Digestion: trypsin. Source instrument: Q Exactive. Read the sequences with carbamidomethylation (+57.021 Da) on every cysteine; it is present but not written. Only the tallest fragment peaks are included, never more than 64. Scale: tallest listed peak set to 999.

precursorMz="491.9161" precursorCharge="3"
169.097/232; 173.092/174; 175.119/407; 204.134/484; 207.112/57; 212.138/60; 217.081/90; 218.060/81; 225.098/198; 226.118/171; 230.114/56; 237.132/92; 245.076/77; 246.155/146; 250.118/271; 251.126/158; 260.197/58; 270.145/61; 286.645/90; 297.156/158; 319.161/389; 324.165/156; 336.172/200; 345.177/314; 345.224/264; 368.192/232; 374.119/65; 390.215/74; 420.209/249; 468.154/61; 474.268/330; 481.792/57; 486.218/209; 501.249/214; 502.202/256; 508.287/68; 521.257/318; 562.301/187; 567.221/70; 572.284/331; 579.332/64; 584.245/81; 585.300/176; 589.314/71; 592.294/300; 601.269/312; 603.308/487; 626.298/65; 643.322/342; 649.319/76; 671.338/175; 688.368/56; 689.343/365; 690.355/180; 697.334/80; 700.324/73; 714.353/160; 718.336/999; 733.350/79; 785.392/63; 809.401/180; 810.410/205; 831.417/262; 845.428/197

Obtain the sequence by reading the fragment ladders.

The 3+ precursor at m/z 491.9161 corresponds to a neutral mass of 1472.726 Da.

y series, reading in from the C-terminus, initial value water plus a proton (19.018):
y1 175.119: +156.101 = R
y2 246.155: +71.036 = A
y3 345.224: +99.069 = V
y4 474.268: +129.044 = E
y5 603.308: +129.040 = E
y6 718.336: +115.028 = D
y7 831.417: +113.081 = L/I
Last y ion to MH+: 642.32 = a stretch of undetermined residues

b series | from N-terminus | start H+ (1.007):
b ion 501.249: +500.242 = a stretch of undetermined residues
b ion 572.284: +71.035 = A
b ion 643.322: +71.038 = A

Result: <gap 500.242>AALDEEVAR, incomplete where a mass is shown. Mass does not tell L from I, so L stands for either.

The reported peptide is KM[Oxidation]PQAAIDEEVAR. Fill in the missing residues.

500.242 = KM[Oxidation]PQ (calculated 500.242)
The peptide's calculated mass is 1472.729 Da.

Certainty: 99%
Ion assignments: y1 at 175.12; y2 at 246.16; y3 at 345.22; y4 at 474.27; y5 at 603.31; y6 at 718.34; y7 at 831.42; b4 at 501.25; b4++ at 251.13; b5 at 572.28; b5++ at 286.65; b6 at 643.32; y5-H2O at 585.30; y6-H2O at 700.32; b2-CH4SO at 212.14; b5-CH4SO at 508.29; b6-NH3 at 626.30; PQA internal at 297.16; PQAA internal at 368.19; DEE internal at 374.12